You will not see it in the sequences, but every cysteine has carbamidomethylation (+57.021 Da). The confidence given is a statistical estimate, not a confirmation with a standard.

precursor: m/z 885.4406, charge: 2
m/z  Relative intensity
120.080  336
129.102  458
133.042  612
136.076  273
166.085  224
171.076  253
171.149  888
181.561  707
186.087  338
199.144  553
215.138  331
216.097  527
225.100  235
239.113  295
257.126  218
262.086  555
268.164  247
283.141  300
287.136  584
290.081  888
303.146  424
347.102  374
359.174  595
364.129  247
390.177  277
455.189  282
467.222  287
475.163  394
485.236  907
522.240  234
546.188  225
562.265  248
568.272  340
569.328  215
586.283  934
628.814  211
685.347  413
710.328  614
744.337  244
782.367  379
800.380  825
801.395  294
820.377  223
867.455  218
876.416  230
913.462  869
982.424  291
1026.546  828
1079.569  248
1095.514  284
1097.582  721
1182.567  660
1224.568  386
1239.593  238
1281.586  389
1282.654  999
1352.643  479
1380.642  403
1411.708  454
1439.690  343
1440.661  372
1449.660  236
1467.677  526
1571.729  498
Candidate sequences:
- VVCEGQALLDVTHSEL 99%
Mods: only the fixed ones
Bonds covered: 10 of 15
Organism: Homo sapiens
Ion assignments:
133.04,imm(C(cam))
171.15,a2
199.14,b2
257.13,int(GQA)
347.10,int(CEG)
359.17,b3
455.19,int(THSE)
467.22,y4-H2O
475.16,int(CEGQ)
485.24,y4
568.27,y5-H2O
586.28,y5
685.35,y6
744.34,b7
782.37,y7-H2O
800.38,y7
913.46,y8
1026.55,y9
1079.57,y10-H2O
1097.58,y10
1282.65,y12
1411.71,y13
1571.73,y14

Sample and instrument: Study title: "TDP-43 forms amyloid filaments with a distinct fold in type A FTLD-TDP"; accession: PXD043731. The specimen is from Homo sapiens. The digest was prepared with chymotrypsin. Instrument and fragmentation method: Orbitrap Eclipse, HCD.